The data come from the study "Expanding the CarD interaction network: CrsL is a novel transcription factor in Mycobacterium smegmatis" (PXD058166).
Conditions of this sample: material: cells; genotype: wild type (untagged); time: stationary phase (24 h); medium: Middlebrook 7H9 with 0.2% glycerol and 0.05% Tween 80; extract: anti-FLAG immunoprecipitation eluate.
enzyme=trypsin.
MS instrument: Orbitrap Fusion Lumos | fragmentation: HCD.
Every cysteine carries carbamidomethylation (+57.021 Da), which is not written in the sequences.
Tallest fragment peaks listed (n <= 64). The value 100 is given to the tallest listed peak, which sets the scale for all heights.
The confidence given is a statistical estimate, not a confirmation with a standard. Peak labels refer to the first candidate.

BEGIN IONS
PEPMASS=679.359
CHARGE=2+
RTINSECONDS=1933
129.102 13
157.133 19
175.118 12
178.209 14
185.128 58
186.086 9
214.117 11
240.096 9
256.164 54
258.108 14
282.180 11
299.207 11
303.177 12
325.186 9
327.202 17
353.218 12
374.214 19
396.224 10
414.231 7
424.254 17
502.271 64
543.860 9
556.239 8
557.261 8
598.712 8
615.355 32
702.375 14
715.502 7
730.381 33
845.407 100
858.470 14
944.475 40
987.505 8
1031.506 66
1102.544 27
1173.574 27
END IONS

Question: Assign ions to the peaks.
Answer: y1 +R at 175.118, y3 +AG at 303.177, y4 +A at 374.214, y6 +GA at 502.271, y7 +I at 615.355, y8 +D at 730.381, y9 +D at 845.407, y10 +V at 944.475, y11 +S at 1031.506, y12 +A at 1102.544, y13 +A at 1173.574, b2 +LA at 185.128, b3 +A at 256.164, b4 +A at 327.202, b5 +S at 414.231, b5-H2O at 396.224, a2 at 157.133, a4 at 299.207, int. AAA at 214.117

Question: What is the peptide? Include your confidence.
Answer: LAAASVDDIGAAAGR
Match confidence: confident, 99%
Close rivals: none

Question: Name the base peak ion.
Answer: m/z 845.407: y9, the last 9 residues (DDIGAAAGR), charge 1+.

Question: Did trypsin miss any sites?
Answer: No.

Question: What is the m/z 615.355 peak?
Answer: m/z 615.355 is y7: the last 7 residues (IGAAAGR), charge 1+.

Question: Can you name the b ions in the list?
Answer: b2, b3, b4 and b5.